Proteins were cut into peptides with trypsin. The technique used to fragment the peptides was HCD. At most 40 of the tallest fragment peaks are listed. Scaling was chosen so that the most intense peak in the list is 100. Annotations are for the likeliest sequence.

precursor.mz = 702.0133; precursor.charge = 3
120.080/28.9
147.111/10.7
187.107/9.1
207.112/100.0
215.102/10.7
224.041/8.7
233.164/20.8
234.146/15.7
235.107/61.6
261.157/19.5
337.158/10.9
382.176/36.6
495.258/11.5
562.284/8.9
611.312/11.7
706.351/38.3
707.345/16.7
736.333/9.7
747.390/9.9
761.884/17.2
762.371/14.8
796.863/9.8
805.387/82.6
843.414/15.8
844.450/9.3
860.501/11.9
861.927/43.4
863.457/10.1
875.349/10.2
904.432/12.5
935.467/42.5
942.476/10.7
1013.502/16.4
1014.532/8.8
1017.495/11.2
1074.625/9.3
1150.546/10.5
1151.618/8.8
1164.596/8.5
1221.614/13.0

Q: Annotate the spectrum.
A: 120.080 -> immonium F | 147.111 -> y1+ | 187.107 -> internal DV-CO | 207.112 -> a2+ | 215.102 -> internal DV | 235.107 -> b2+ | 261.157 -> y2+ | 382.176 -> b3+ | 495.258 -> b4+ | 611.312 -> y11++ | 706.351 -> y6+ | 761.884 -> y14++ | 796.863 -> b15-NH3++ | 805.387 -> b15++ | 843.414 -> y7+ | 861.927 -> y16++ | 935.467 -> y17++ | 942.476 -> y8+ | 1013.502 -> y9+ | 1221.614 -> y11+

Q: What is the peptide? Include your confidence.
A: SFFLSSDVAHAVHPNYANK
Estimated confidence: 99%

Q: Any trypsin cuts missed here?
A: None were missed.